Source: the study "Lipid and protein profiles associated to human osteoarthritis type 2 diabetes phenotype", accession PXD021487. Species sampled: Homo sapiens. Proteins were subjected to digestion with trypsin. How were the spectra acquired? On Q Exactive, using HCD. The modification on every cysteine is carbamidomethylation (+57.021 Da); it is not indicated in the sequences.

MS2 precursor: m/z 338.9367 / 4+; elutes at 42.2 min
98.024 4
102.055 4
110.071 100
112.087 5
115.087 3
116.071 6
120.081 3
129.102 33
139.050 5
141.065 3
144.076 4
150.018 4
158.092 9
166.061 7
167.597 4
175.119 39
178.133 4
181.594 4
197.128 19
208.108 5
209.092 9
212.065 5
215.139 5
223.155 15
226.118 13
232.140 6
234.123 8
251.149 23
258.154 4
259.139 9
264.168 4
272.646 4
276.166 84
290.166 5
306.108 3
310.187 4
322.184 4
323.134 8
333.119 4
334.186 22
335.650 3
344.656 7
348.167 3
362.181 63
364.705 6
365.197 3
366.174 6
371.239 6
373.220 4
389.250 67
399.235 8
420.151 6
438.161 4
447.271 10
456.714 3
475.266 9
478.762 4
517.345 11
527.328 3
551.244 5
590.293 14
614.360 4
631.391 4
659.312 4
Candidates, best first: {"ELHLDNNKLTR": 0.99}
Mods: none; Molecular formula: C57H97N19O19; Precursor error: -2.3 ppm; Explained intensity: 66%; Backbone bonds with an ion: 6 of 10; Protein match: Decorin (DCN, P07585); Position in protein: 273-283; Organism: Homo sapiens; Neutral mass: 1351.718 Da
Matched peaks:
a1 102.055
Imm-H 110.071
Imm-R-NH3 112.087
y1-NH3 158.092
y1 175.119
b3-H2O++ 181.594
a2 215.139
internal LH-CO 223.155
internal LH 251.149
y2-H2O 258.154
y2-NH3 259.139
y2 276.166
b3-H2O 362.181
y6-NH3++ 364.705
internal HLD 366.174
y3-H2O 371.239
y6++ 373.220
y3 389.250
b4-H2O 475.266
y8-NH3++ 478.762
y4 517.345
b5-H2O 590.293
y5-NH3 614.360
y5 631.391